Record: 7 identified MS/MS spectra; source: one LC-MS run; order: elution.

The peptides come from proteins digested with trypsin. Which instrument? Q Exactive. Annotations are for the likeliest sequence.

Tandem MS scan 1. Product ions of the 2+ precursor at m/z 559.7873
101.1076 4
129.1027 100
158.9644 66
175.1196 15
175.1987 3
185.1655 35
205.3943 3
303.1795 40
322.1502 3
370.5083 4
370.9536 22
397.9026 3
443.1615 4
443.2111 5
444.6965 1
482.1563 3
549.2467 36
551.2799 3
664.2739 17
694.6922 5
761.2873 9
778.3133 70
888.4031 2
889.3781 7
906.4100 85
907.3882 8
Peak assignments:
175.1196 → y1
303.1795 → y3
549.2467 → y5
664.2739 → y6
778.3133 → y7
906.4100 → y8
761.2873 → y7-17
888.4031 → y8-18
889.3781 → y8-17
185.1655 → a2
551.2799 → prec-17^2
101.1076 → K immonium
Rank 1: VIKNDMDGAR 99%

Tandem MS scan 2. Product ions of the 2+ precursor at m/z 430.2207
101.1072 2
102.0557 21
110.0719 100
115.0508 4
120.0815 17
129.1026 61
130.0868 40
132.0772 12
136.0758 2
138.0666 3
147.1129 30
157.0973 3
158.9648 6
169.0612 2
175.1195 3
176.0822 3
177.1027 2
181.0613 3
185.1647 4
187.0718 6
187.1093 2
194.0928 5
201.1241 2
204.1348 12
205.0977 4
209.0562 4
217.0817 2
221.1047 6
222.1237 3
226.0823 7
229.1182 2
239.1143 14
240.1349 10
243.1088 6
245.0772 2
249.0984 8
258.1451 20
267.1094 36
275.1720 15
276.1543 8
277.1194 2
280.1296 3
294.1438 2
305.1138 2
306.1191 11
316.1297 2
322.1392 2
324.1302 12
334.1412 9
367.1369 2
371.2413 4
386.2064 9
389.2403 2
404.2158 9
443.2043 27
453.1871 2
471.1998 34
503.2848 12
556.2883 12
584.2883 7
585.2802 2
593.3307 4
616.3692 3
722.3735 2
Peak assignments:
147.1129 → y1
276.1543 → y2
389.2403 → y3
593.3307 → y5
722.3735 → y6
267.1094 → b2
324.1302 → b3
471.1998 → b4
584.2883 → b5
129.1026 → y1-18
130.0868 → y1-17
258.1451 → y2-18
249.0984 → b2-18
306.1191 → b3-18
453.1871 → b4-18
239.1143 → a2
443.2043 → a4
556.2883 → a5
169.0612 → int. EG-18
177.1027 → int. GF-28
187.0718 → int. EG
205.0977 → int. GF
316.1297 → int. EGF-18
334.1412 → int. EGF
101.1072 → K immonium
102.0557 → E immonium
110.0719 → H immonium
120.0815 → F immonium
Rank 1: HEGFIEK 99%
Probable second peptide in the scan: NQLVEAGK (2+), giving y2 204.1348, b2 243.1088, y3 275.1720, y4 404.2158, y5 503.2848, y6 616.3692

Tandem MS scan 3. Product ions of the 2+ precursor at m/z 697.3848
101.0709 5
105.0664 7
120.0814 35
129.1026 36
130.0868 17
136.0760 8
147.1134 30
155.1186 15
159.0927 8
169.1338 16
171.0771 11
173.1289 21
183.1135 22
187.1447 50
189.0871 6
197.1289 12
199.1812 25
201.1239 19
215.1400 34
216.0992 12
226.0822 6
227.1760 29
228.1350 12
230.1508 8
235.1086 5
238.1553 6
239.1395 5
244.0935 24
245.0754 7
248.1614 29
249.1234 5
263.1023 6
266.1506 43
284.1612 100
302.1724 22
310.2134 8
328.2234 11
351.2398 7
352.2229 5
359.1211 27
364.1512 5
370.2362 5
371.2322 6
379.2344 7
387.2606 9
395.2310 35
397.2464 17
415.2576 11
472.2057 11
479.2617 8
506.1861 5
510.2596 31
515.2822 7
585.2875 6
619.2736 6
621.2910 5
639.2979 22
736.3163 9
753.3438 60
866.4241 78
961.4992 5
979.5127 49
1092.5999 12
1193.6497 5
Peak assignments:
147.1134 → y1
248.1614 → y2
395.2310 → y3
510.2596 → y4
639.2979 → y5
753.3438 → y6
866.4241 → y7
979.5127 → y8
1092.5999 → y9
1193.6497 → y10
201.1239 → b2
302.1724 → b3
415.2576 → b4
129.1026 → y1-18
130.0868 → y1-17
230.1508 → y2-18
621.2910 → y5-18
736.3163 → y6-17
961.4992 → y8-18
183.1135 → b2-18
284.1612 → b3-18
397.2464 → b4-18
173.1289 → a2
387.2606 → a4
171.0771 → int. ST-18
187.1447 → int. TL-28
189.0871 → int. ST
197.1289 → int. TL-18
199.1812 → int. LL-28
215.1400 → int. TL
216.0992 → int. NE-28
226.0822 → int. NE-18
227.1760 → int. LL
228.1350 → int. LN
235.1086 → int. DF-28
244.0935 → int. NE
245.0754 → int. ED
249.1234 → int. FT
263.1023 → int. DF
310.2134 → int. TLL-18
328.2234 → int. TLL
359.1211 → int. NED
364.1512 → int. DFT
472.2057 → int. LNED
506.1861 → int. NEDF
120.0814 → F immonium
Rank 1: LSTLLLNEDFTK 99%

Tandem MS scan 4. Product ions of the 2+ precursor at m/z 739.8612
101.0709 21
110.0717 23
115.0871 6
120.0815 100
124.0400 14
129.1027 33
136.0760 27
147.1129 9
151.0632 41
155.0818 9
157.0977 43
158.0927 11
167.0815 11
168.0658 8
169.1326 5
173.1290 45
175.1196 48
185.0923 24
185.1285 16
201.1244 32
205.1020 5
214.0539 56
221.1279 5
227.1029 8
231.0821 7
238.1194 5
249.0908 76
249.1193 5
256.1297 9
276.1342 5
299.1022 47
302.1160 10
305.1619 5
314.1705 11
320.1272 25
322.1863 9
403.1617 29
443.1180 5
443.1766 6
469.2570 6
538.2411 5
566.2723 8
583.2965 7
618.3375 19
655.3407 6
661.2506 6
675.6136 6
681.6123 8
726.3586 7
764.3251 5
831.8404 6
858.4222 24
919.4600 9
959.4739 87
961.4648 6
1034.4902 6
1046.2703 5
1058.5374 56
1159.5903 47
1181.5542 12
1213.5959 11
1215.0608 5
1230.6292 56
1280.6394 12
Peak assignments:
175.1196 → y1
322.1863 → y2
469.2570 → y3
583.2965 → y4
858.4222 → y6
959.4739 → y7
1058.5374 → y8
1159.5903 → y9
1230.6292 → y10
249.0908 → b2
320.1272 → b3
158.0927 → y1-17
305.1619 → y2-17
566.2723 → y4-17
1213.5959 → y10-17
185.0923 → b2-64
231.0821 → b2-18
256.1297 → b3-64
302.1160 → b3-18
403.1617 → b4-18
173.1290 → int. TV-28
201.1244 → int. TV
276.1342 → int. FQ
101.0709 → Q immonium
120.0815 → F immonium
Rank 1: TM[Oxidation]ATVTFQNFFR 99%

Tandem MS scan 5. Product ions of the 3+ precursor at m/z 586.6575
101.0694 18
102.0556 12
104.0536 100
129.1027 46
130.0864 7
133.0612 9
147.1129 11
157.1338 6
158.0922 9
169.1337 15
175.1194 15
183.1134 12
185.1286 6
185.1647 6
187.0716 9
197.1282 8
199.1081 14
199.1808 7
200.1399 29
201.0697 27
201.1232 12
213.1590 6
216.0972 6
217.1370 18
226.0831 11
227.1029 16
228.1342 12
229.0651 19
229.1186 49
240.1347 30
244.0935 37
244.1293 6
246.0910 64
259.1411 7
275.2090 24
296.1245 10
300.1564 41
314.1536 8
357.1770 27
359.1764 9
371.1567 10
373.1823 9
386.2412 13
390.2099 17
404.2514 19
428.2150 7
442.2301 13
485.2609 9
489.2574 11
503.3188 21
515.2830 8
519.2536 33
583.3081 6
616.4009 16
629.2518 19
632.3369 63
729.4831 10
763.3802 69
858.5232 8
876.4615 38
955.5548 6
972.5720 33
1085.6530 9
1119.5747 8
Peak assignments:
147.1129 → y1
275.2090 → y2
404.2514 → y3
503.3188 → y4
616.4009 → y5
729.4831 → y6
858.5232 → y7
972.5720 → y8
1085.6530 → y9
246.0910 → b2
359.1764 → b3
129.1027 → y1-18
130.0864 → y1-17
386.2412 → y3-18
955.5548 → y8-17
229.0651 → b2-17
357.1770 → int. DQI
428.2150 → int. IADQ
101.0694 → Q immonium
102.0556 → E immonium
104.0536 → M immonium
Rank 1: MNIADQINELLVEKK 99%
Probable second peptide in the scan: IDALPESGVLMLENTR (3+), giving y1 175.1194, b2 229.1186, b3 300.1564, y3 390.2099, y4 519.2536, y5 632.3369, y6 763.3802, y7 876.4615

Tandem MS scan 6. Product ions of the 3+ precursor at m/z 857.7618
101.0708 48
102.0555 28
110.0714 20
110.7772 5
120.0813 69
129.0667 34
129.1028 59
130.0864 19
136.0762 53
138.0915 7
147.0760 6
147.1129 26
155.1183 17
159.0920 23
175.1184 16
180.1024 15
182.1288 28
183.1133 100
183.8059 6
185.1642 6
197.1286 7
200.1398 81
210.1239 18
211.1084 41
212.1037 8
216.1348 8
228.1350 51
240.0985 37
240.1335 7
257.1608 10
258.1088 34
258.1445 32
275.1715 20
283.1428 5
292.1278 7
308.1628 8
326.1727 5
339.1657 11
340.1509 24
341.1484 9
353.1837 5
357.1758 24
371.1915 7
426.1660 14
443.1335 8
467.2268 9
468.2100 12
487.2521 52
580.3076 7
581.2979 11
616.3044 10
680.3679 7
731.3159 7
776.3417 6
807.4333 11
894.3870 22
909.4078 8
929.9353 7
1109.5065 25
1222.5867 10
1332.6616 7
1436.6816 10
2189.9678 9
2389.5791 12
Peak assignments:
147.1129 → y1
275.1715 → y2
138.0915 → y2^2
487.2521 → y4
616.3044 → y5
731.3159 → y6
894.3870 → y7
1109.5065 → y9
1222.5867 → y10
1436.6816 → y12
228.1350 → b2
357.1758 → b3
129.1028 → y1-18
130.0864 → y1-17
257.1608 → y2-18
258.1445 → y2-17
210.1239 → b2-18
211.1084 → b2-17
339.1657 → b3-18
340.1509 → b3-17
467.2268 → b4-18
468.2100 → b4-17
580.3076 → b5-18
581.2979 → b5-17
680.3679 → b6-17
807.4333 → b7-18
1332.6616 → b11-17
101.0708 → a1
200.1398 → a2
216.1348 → int. SK
240.0985 → int. EQ-18
258.1088 → int. EQ
292.1278 → int. QY
341.1484 → int. PDQ
353.1837 → int. EQI-18
371.1915 → int. EQI
426.1660 → int. YFD
102.0555 → E immonium
120.0813 → F immonium
136.0762 → Y immonium
Rank 1: QVEQIVQYFDVLSKYDEPDQK 99%

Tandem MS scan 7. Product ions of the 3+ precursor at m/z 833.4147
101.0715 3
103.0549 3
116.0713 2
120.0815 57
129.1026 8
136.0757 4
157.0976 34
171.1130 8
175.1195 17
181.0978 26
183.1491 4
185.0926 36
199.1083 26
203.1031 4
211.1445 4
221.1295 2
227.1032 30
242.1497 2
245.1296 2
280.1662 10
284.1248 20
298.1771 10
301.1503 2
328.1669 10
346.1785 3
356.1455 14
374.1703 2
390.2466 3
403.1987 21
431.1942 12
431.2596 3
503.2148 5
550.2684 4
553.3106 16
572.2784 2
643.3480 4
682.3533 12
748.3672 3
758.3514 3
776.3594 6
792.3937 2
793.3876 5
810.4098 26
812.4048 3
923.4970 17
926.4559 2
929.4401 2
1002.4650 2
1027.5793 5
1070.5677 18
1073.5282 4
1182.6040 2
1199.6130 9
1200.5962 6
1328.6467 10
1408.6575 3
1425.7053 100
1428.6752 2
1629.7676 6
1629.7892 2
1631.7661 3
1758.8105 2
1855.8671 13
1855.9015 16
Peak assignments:
175.1195 → y1
390.2466 → y3
553.3106 → y4
682.3533 → y5
810.4098 → y6
923.4970 → y7
1070.5677 → y8
1199.6130 → y9
1328.6467 → y10
1425.7053 → y11
1629.7892 → y13
1855.9015 → y15
185.0926 → b2
298.1771 → b3
643.3480 → b6
926.4559 → b9
1073.5282 → b10
1428.6752 → b13
792.3937 → y6-18
793.3876 → y6-17
280.1662 → b3-18
157.0976 → a2
171.1130 → int. PT-28
181.0978 → int. PT-18
183.1491 → int. PL-28
199.1083 → int. PT
211.1445 → int. PL
227.1032 → int. PE
242.1497 → int. LQ
245.1296 → int. FP
284.1248 → int. PEG
328.1669 → int. PTF-18
346.1785 → int. PTF
356.1455 → int. PEE
374.1703 → int. FPE
431.1942 → int. FPEG
503.2148 → int. FPEE
101.0715 → Q immonium
120.0815 → F immonium
136.0757 → Y immonium
Rank 1: SPLPTFPEGFPEEFLQEYSKR 99%